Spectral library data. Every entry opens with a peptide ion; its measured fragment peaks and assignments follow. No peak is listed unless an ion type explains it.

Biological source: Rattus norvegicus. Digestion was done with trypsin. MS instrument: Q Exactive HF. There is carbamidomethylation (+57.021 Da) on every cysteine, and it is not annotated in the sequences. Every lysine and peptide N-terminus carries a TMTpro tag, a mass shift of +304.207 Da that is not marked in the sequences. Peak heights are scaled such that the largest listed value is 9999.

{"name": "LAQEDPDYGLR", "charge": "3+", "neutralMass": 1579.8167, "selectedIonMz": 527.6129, "msms": {"136.076": [1019, "imm Y"],"158.092": [502, "y1-NH3"],"175.119": [2044, "y1"],"305.215": [1776, "whole tag"],"345.224": [920, "y3"],"390.304": [1260, "a1"],"489.336": [6087, "b2"],"491.261": [428, "y4-NH3"],"508.288": [5812, "y4"],"589.400": [390, "a3"],"617.395": [2432, "b3"],"623.315": [2917, "y5"],"703.342": [394, "y6-NH3"],"720.367": [9999, "y6"],"746.435": [402, "b4"],"835.395": [863, "y7"],"861.463": [786, "b5"],"964.436": [584, "y8"]}}
Match probability: 0.95

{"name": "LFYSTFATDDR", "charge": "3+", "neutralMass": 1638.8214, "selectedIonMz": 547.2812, "msms": {"120.081": [9999, "imm F"],"136.076": [437, "imm Y"],"158.092": [424, "y1-NH3"],"175.119": [3222, "y1"],"273.119": [410, "y2-NH3"],"290.146": [4157, "y2"],"305.215": [1396, "whole tag"],"418.298": [824, "b1"],"489.194": [355, "y4-NH3"],"506.221": [1011, "y4"],"577.257": [2844, "y5"],"724.326": [5317, "y6"],"728.430": [424, "b3"],"825.373": [1534, "y7"],"912.405": [2038, "y8"],"1204.536": [330, "y10-H2O"]}}
Match probability: 0.99

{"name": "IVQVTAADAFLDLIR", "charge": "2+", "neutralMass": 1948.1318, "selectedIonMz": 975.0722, "msms": {"120.081": [729, "imm F"],"175.119": [1080, "y1"],"228.134": [147, "int VQ"],"288.203": [171, "y2"],"305.214": [1105, "whole tag"],"390.304": [1285, "a1"],"401.287": [2138, "y3"],"418.299": [2944, "b1"],"499.286": [126, "y4-NH3"],"516.314": [239, "y4"],"517.367": [1363, "b2"],"617.431": [187, "a3"],"629.397": [150, "y5"],"645.426": [1446, "b3"],"716.500": [210, "a4"],"744.494": [1214, "b4"],"776.466": [254, "y6"],"845.542": [608, "b5"],"847.503": [4248, "y7"],"898.568": [361, "b6-H2O"],"916.578": [297, "b6"],"945.512": [155, "y8-NH3"],"962.530": [313, "y8"],"987.616": [381, "b7"],"1033.567": [478, "y9"],"1102.643": [953, "b8"],"1104.604": [679, "y10"],"1173.681": [530, "b9"],"1205.652": [1774, "y11"],"1304.722": [1226, "y12"],"1320.749": [169, "b10"],"1414.768": [281, "y13-H2O"],"1432.780": [1472, "y13"],"1531.848": [3149, "y14"],"1548.861": [377, "b12"],"1949.142": [9999, "parent"]}}
Match probability: 0.99

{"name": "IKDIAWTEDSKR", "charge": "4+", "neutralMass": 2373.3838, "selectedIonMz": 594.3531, "msms": {"159.092": [554, "imm W"],"175.119": [1271, "y1"],"305.214": [528, "whole tag"],"390.304": [330, "a1"],"418.298": [701, "b1"],"694.453": [3085, "y3"],"809.478": [658, "y4"],"938.521": [400, "y5"],"965.627": [2563, "b3"],"1039.569": [804, "y6"],"1078.713": [905, "b4"],"1149.749": [1986, "b5"],"1225.650": [1092, "y7"],"1296.686": [1605, "y8"],"1307.830": [346, "a6"],"1335.828": [572, "b6"],"1409.772": [2265, "y9"],"1565.919": [327, "b8"],"1680.944": [1002, "b9"],"1957.099": [426, "y11"],"2374.391": [9999, "parent"]}}
Match probability: 0.99

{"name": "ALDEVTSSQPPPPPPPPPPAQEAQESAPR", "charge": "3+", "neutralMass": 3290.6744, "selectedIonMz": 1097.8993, "msms": {"167.118": [651, "int PP-CO"],"195.113": [1127, "int PP"],"255.145": [158, "y2-NH3"],"272.172": [127, "y2"],"292.165": [224, "int PPP"],"376.251": [510, "b1"],"389.218": [148, "int PPPP"],"430.241": [248, "y4"],"489.335": [401, "b2"],"604.362": [1128, "b3"],"705.411": [163, "a4"],"733.405": [1983, "b4"],"758.379": [299, "y7"],"804.479": [253, "a5"],"832.473": [2379, "b5"],"915.510": [359, "b6-H2O"],"933.521": [1647, "b6"],"992.557": [113, "a7"],"1002.542": [958, "b7-H2O"],"1020.553": [746, "b7"],"1079.592": [205, "a8"],"1089.575": [1340, "b8-H2O"],"1107.587": [743, "b8"],"1183.570": [727, "y11"],"1207.649": [634, "a9"],"1217.633": [2359, "b9-H2O"],"1235.644": [2491, "b9"],"1280.623": [3444, "y12"],"1314.684": [248, "b10-H2O"],"1332.697": [685, "b10"],"1377.676": [5795, "y13"],"1411.736": [168, "b11-H2O"],"1429.749": [385, "b11"],"1474.728": [9999, "y14"],"1526.803": [282, "b12"],"1571.781": [8944, "y15"],"1623.853": [217, "b13"],"1668.833": [9711, "y16"],"1765.886": [5156, "y17"],"1862.938": [4121, "y18"],"1959.992": [1333, "y19"],"2057.045": [727, "y20"]}}
Match probability: 0.99